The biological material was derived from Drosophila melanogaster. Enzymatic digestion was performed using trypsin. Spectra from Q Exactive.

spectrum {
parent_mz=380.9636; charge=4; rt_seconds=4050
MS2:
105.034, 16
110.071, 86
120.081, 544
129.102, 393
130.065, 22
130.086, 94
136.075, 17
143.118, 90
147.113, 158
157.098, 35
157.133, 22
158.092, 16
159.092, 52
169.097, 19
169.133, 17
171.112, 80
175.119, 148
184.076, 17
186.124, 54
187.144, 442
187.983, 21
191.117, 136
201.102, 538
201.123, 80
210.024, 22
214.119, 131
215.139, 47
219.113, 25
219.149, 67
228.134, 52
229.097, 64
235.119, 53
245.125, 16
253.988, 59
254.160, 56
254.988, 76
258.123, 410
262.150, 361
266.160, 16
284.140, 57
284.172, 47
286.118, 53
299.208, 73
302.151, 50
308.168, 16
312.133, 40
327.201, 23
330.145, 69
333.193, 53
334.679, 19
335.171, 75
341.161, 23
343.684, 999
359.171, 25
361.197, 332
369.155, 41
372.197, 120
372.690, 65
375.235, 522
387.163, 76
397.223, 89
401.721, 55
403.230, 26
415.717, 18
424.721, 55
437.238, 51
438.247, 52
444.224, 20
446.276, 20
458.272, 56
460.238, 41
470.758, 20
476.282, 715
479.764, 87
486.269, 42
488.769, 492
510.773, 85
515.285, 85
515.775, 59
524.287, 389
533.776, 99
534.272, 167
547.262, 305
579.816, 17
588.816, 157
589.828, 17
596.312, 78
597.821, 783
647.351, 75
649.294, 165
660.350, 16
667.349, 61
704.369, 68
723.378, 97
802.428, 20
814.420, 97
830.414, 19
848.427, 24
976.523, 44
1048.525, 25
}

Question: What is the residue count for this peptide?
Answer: 15 amino acid residues.

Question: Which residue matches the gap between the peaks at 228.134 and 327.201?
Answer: Here the gap is 99.067, a match for valine (V) with its residue mass of 99.068.

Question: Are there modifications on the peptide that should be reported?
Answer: No reportable modification.

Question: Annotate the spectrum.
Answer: y1 (147.113), y2 (284.172), y3++ (191.117), y4 (438.247), y7 (723.378), y9 (976.523), y9++ (488.769), y10++ (524.287), y11++ (597.821), y12++ (647.351), y14++ (704.369), b2 (171.112), b3 (228.134), b4 (327.201), y1-H2O (129.102), y1-NH3 (130.086), y2-H2O (266.160), y9-H2O++ (479.764), y10-H2O++ (515.285), y10-NH3++ (515.775), y11-H2O++ (588.816), y13-NH3++ (667.349), a2 (143.118), a4 (299.208), internal GGV (214.119), internal PRPSTG (596.312), immonium H (110.071), immonium F (120.081)

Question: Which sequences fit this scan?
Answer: LGGVFAPRPSTGPHK
Confidence in the match: high
Other possibilities: none close

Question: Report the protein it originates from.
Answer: Small ribosomal subunit protein eS4 (RpS4, P41042), residues 23 to 37.

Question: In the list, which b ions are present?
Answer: b2, b3 and b4.

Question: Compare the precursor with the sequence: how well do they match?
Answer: The expected m/z is 380.9638, making the error -0.4 ppm.

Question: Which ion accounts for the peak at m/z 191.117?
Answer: mz=191.117; ion=y3++; description=the last 3 residues (PHK), charge 2+